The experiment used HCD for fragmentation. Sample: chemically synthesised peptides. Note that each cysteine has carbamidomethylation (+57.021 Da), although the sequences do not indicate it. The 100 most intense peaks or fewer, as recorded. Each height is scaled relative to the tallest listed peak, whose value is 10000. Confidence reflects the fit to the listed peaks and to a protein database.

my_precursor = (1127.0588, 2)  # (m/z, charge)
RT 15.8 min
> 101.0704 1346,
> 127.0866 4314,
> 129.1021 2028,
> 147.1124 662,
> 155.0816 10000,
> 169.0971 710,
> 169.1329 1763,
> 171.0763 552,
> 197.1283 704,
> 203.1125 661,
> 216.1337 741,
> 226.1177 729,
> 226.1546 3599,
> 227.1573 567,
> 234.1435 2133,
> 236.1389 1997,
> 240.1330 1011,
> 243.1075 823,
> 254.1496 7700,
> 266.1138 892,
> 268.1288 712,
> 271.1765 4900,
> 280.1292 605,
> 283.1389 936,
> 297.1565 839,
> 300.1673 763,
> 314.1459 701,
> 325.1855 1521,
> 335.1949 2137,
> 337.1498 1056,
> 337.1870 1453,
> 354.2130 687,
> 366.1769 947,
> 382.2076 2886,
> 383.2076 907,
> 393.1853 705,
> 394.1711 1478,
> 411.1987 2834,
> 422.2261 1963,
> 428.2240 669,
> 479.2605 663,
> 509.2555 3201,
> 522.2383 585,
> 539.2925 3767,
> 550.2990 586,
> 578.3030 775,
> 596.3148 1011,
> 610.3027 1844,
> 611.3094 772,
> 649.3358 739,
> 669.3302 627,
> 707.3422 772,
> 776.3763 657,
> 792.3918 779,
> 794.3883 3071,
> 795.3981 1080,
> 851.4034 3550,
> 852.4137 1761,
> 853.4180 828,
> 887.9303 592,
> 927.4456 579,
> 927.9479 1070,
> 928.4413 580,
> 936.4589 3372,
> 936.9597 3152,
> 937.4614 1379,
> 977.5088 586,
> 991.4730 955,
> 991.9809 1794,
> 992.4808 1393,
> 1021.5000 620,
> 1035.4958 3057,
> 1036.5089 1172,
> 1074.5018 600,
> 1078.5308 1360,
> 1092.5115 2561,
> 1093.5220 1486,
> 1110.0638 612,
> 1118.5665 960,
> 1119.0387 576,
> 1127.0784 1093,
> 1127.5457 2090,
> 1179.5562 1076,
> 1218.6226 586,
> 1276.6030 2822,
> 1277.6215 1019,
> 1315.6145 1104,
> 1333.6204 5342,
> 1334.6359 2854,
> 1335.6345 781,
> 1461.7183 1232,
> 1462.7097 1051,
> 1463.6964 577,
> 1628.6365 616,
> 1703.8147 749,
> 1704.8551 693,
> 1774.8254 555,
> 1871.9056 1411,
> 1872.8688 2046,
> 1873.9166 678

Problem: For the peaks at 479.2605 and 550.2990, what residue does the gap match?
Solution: Gap of 71.0385 observed, consistent with residue mass 71.0371 for alanine (A).

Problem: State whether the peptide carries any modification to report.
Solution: No.

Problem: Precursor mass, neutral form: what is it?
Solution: The calculation (m/z − 1.00728) × 2 returns 2252.103 Da.

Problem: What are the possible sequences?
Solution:
1. GPVQPAGGQKGPSGPSGPSTSSTSK - 0.99

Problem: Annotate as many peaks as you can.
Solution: {"101.0704": "Imm-Q", "127.0866": "a2", "129.1021": "y1-H2O", "147.1124": "y1", "155.0816": "b2", "169.0971": "internal PA", "169.1329": "internal PV-CO", "197.1283": "internal PV", "216.1337": "y2-H2O", "226.1177": "internal QP", "226.1546": "a3", "227.1573": "a3 M+1", "234.1435": "y2", "236.1389": "b3-H2O", "243.1075": "internal GGQ", "254.1496": "b3", "283.1389": "internal PAGG", "297.1565": "internal QPA", "314.1459": "internal AGGQ", "325.1855": "internal PVQ", "335.1949": "y3", "354.2130": "a4", "382.2076": "b4", "383.2076": "b4 M+1", "411.1987": "internal PAGGQ", "422.2261": "y4", "479.2605": "b5", "509.2555": "y5", "539.2925": "internal PAGGQK", "550.2990": "b6", "610.3027": "y6", "611.3094": "y6 M+1", "649.3358": "b15-H2O²⁺", "776.3763": "y8-H2O", "792.3918": "b9", "794.3883": "y8", "795.3981": "y8 M+1", "851.4034": "y9", "852.4137": "y9 M+1", "853.4180": "y9 M+2", "887.9303": "y20²⁺", "927.4456": "y21-H2O²⁺", "927.9479": "y21-NH3²⁺", "928.4413": "y21-NH3²⁺ M+1", "936.4589": "y21²⁺", "936.9597": "y21²⁺ M+1", "937.4614": "y21²⁺ M+2", "977.5088": "b11", "991.4730": "y22-H2O²⁺", "991.9809": "y22-NH3²⁺", "992.4808": "y22-NH3²⁺ M+1", "1035.4958": "y11", "1074.5018": "y12-H2O", "1092.5115": "y12", "1093.5220": "y12 M+1", "1179.5562": "y13", "1218.6226": "b14", "1276.6030": "y14", "1315.6145": "y15-H2O", "1333.6204": "y15", "1461.7183": "y16", "1462.7097": "y16 M+1", "1703.8147": "y19", "1774.8254": "y20", "1871.9056": "y21"}

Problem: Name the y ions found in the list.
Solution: y1, y2, y3, y4, y5, y6, y8, y9, y11, y12, y13, y14, y15, y16, y19, y20 and y21.